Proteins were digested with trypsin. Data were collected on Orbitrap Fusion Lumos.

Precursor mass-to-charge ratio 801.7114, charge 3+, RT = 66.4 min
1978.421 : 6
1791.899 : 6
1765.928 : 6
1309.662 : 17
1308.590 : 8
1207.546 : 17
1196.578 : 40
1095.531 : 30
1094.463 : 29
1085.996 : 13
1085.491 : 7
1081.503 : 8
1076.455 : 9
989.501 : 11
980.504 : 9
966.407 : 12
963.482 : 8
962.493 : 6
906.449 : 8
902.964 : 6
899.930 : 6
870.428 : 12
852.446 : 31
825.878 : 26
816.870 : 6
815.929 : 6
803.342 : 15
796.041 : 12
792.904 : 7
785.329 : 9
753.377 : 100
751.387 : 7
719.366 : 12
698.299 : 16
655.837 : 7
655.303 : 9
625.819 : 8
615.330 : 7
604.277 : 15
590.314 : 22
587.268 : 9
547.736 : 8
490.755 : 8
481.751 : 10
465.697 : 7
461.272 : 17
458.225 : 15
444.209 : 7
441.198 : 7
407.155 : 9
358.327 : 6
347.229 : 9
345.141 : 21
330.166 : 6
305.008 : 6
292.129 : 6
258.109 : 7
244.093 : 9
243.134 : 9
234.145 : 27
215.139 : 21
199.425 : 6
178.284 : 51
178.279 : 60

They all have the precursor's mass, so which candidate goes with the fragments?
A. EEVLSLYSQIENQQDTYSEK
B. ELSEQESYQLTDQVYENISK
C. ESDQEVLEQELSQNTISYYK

Choose B, ELSEQESYQLTDQVYENISK.

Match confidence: 0.99
Fragment assignments: 234.145 (y2); 347.229 (y3); 461.272 (y4); 590.314 (y5); 753.377 (y6); 852.446 (y7); 980.504 (y8); 490.755 (y8²⁺); 1095.531 (y9); 1196.578 (y10); 1309.662 (y11); 719.366 (y12²⁺); 243.134 (b2); 330.166 (b3); 587.268 (b5); 803.342 (b7); 966.407 (b8); 1094.463 (b9); 1207.546 (b10); 1308.590 (b11); 962.493 (y8-H2O); 963.482 (y8-NH3); 481.751 (y8-H2O²⁺); 899.930 (y15-H2O²⁺); 441.198 (b4-H2O); 698.299 (b6-H2O); 785.329 (b7-H2O); 1076.455 (b9-H2O); 215.139 (a2); 796.041 (prec-NH3³⁺); 244.093 (int DQ); 258.109 (int EQ); 292.129 (int YQ); 345.141 (int SEQ); 407.155 (int YEN); 444.209 (int TDQV); 458.225 (int LSEQ)